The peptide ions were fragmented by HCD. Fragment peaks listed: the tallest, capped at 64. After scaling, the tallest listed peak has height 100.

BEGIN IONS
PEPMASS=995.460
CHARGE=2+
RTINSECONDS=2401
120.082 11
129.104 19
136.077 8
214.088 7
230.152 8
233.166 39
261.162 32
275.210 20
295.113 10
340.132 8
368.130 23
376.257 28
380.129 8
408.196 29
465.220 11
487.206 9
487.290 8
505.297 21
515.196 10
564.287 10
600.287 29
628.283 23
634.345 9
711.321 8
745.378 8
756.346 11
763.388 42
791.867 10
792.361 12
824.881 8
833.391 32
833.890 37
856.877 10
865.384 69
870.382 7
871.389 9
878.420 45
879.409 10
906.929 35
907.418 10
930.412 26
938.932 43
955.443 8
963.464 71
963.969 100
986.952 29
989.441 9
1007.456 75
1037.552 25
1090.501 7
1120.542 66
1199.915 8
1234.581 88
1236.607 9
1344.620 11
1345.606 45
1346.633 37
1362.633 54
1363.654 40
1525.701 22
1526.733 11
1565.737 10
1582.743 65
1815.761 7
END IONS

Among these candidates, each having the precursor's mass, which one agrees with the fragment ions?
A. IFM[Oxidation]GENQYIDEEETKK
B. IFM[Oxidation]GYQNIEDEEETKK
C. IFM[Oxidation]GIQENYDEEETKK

Choice B (IFM[Oxidation]GYQNIEDEEETKK).

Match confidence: confident
Matched peaks:
  120.082 Imm-F
  129.104 y1-H2O
  136.077 Imm-Y
  230.152 int. TK
  233.166 a2
  261.162 b2
  275.210 y2
  295.113 int. FM[Oxidation]
  368.130 int. M[Oxidation]GY
  376.257 y3
  408.196 b3
  465.220 b4
  487.206 int. IEDE
  487.290 y4-H2O
  505.297 y4
  515.196 int. FM[Oxidation]GY
  564.287 b5-CH4SO
  600.287 a5
  628.283 b5
  634.345 y5
  745.378 y6-H2O
  756.346 b6
  763.388 y6
  791.867 y13^2
  833.391 y14-CH4SO^2
  833.890 y14-CH4SO^2+i
  856.877 y14-NH3^2
  865.384 y14^2
  870.382 b7
  878.420 y7
  906.929 y15-CH4SO^2
  930.412 y15-NH3^2
  938.932 y15^2
  963.464 p-CH4SO^2
  963.969 p-CH4SO^2+i
  986.952 p-NH3^2
  989.441 y8-H2O
  1007.456 y8
  1120.542 y9
  1234.581 y10
  1344.620 y11-H2O
  1345.606 y11-NH3
  1362.633 y11
  1525.701 y12
  1582.743 y13